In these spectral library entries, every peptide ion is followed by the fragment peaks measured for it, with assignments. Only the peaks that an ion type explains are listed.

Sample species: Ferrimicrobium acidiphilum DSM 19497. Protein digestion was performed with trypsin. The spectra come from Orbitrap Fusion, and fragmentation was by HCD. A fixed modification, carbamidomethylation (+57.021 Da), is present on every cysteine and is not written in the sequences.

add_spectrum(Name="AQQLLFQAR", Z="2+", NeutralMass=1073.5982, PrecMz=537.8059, peaks={120.082: (6, "imm. F"), 175.119: (5, "y1"), 183.077: (19, "b2-NH3"), 200.103: (33, "b2"), 328.163: (23, "b3"), 374.215: (19, "y3"), 441.247: (9, "b4"), 493.780: (6, "y8-NH3(2+)"), 521.285: (49, "y4"), 634.370: (48, "y5"), 747.453: (42, "y6"), 875.512: (100, "y7")})
Confidence in the match: near certain, 99%